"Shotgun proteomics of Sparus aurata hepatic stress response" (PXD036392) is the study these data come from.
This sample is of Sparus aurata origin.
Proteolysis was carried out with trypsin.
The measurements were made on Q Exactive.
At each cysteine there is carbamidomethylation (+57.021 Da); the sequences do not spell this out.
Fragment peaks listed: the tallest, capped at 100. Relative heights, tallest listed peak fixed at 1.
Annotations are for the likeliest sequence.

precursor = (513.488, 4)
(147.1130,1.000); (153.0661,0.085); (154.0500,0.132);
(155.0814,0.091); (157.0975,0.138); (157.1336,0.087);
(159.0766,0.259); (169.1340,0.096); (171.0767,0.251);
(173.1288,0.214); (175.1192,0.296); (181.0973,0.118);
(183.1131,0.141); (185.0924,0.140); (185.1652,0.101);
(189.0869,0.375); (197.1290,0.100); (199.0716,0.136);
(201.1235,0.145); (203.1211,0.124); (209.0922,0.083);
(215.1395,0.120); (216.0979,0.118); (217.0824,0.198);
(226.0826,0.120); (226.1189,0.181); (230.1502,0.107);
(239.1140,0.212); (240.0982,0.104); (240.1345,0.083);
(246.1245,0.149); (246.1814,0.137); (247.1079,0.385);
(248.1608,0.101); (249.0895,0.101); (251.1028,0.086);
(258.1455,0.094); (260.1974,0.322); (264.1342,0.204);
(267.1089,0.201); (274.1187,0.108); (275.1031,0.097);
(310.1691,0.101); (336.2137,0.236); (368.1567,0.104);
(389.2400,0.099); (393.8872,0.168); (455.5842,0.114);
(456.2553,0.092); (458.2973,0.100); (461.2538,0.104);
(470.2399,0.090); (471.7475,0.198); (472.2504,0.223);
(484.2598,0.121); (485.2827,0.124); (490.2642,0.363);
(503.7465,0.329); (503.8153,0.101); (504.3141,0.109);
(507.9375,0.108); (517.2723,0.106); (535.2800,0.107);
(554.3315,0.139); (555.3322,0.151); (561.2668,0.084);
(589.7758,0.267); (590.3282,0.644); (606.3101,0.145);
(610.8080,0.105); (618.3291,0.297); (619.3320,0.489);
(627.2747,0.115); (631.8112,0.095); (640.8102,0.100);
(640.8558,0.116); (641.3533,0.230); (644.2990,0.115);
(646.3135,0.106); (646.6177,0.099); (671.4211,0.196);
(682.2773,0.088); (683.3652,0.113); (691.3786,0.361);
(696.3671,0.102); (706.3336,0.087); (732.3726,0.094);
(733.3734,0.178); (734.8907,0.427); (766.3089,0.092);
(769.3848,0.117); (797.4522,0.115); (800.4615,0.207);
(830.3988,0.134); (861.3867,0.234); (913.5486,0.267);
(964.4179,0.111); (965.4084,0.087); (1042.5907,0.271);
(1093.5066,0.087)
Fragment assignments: 147.1130 [y1+]; 260.1974 [y2+]; 389.2400 [y3+]; 706.3336 [y6+]; 964.4179 [y8+]; 610.8080 [y10++]; 861.3867 [y14++]; 646.6177 [y16+++]; 201.1235 [b2+]; 183.1131 [b2-H2O+]; 173.1288 [a2+]
First choice: LSENEEEKKEEDSDEIK (0.90)
Mods: none; Molecular formula: C83H135N21O39; Intensity explained: 15%; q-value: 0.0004; Source protein: Cysteine and histidine-rich domain-containing protein 1 (CHORDC1, A0A671VPM1); Protein's organism: Sparus aurata; Observed mass: 2049.923 Da; Order not fixed by the main ion series: N4-E7, D12-D14
Looks chimeric with: ASTTHELEGRPTIK, charge 3, m/z 513.94; its peaks: 159.0766 [b2+]; 458.2973 [y4+]; 627.2747 [b6+]; 671.4211 [y6+]; 800.4615 [y7+]; 913.5486 [y8+]; 1042.5907 [y9+]